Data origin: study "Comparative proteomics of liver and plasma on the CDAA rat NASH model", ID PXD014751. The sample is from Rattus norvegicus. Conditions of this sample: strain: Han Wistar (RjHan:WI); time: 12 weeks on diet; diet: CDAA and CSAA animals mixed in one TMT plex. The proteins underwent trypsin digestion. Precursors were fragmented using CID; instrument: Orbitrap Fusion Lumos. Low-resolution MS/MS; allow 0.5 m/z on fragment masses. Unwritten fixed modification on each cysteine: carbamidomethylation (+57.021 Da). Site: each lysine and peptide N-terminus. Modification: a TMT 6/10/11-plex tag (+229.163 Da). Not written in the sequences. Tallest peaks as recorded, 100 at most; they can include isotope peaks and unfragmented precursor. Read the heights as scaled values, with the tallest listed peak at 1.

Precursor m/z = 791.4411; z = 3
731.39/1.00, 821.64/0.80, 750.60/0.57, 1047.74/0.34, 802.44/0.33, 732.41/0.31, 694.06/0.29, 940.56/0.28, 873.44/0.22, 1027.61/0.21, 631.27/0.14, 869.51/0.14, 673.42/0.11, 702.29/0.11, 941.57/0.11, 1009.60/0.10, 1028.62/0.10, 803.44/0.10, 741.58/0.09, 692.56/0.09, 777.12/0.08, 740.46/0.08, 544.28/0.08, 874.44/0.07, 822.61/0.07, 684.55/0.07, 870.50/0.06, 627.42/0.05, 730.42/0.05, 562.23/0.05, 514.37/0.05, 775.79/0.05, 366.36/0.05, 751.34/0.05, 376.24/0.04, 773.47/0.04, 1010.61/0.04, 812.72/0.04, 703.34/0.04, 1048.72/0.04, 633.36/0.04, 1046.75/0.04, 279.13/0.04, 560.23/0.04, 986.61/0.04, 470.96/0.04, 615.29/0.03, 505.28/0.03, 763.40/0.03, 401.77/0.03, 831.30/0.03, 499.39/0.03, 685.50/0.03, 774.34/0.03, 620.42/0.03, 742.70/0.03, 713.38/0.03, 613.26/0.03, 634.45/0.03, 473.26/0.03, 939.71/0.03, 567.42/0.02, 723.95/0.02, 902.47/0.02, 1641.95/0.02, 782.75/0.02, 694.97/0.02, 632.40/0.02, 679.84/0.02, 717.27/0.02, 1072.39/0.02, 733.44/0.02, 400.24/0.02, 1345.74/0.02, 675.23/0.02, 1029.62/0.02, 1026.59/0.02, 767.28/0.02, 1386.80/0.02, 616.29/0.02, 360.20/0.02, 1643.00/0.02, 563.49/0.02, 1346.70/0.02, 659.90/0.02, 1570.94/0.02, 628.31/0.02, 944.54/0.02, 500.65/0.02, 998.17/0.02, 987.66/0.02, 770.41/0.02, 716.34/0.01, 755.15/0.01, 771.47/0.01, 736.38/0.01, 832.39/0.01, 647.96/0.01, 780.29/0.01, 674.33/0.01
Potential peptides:
1) VAVQLEASPDFLAAPEEK [very high]
PTMs: only the fixed ones
Formula: C102[13C]8H176N22[15N]2O33
Precursor mass error: -1.1 ppm
Bonds covered: 14 of 17
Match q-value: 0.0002
Precursor neutral mass: 2371.301 Da
Residues whose order the peaks leave open: V1-A2, P9-D10, P15-E16
Matched peaks: 366.36 -> y4++ | 376.24 -> y1 | 400.24 -> b2 | 401.77 -> y5++ | 499.39 -> b3 | 505.28 -> y2 | 567.42 -> y8++ | 620.42 -> b10++ | 627.42 -> b4 | 628.31 -> b4 M+1 | 673.42 -> y10++ | 694.06 -> b11++ | 713.38 -> y4-H2O | 731.39 -> y4 | 732.41 -> y4 M+1 | 740.46 -> b5 | 741.58 -> b12-H2O++ | 750.60 -> b12++ | 777.12 -> b13-H2O++ | 802.44 -> y5 | 803.44 -> y5 M+1 | 821.64 -> b14++ | 869.51 -> b6 | 870.50 -> b6 M+1 | 873.44 -> y6 | 874.44 -> y6 M+1 | 940.56 -> b7 | 941.57 -> b7 M+1 | 986.61 -> y7 | 987.66 -> y7 M+1 | 1009.60 -> b8-H2O | 1027.61 -> b8 | 1028.62 -> b8 M+1 | 1345.74 -> y10 | 1346.70 -> y10 M+1 | 1641.95 -> b14 | 1643.00 -> b14 M+1